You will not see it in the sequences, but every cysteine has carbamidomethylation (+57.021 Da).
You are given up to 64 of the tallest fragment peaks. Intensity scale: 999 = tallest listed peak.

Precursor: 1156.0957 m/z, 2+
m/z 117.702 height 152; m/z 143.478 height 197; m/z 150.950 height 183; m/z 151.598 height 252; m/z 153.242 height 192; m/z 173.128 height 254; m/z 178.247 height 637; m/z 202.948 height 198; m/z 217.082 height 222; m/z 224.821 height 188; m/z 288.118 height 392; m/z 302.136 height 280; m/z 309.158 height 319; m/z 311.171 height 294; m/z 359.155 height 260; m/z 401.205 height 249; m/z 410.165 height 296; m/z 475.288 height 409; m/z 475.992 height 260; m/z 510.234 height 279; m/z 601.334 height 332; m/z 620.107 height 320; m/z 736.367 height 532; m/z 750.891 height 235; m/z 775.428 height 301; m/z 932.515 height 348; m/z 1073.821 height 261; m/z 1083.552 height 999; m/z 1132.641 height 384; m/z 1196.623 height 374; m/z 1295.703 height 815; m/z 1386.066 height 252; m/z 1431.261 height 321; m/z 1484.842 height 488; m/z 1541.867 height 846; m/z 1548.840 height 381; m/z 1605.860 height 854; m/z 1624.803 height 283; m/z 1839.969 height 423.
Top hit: ISEAASFGPGVVISFLNM[Oxidation]GGLTK (0.90)
Elemental formula: C104H167N25O32S
Calculated mass: 2310.1930 Da
Mass error: -7.0 ppm
Explained intensity: 56%
Bonds covered: 8 of 22
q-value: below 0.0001
Assigned peaks:
  173.128 a2
  288.118 int. SEA
  311.171 int. GPGV
  359.155 int. SEAA
  401.205 b4
  475.288 y5
  736.367 y7
  932.515 y9-CH4SO
  1083.552 y10
  1132.641 y11-CH4SO
  1295.703 y12
  1484.842 y15-CH4SO
  1541.867 y16-CH4SO
  1548.840 y15
  1605.860 y16
  1839.969 y18

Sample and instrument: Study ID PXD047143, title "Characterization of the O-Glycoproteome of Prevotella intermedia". Species: Prevotella intermedia ATCC 25611 = DSM 20706. Recorded for this sample: strain: ATCC 25611. The protease used was trypsin. These spectra were measured on Orbitrap Fusion Lumos.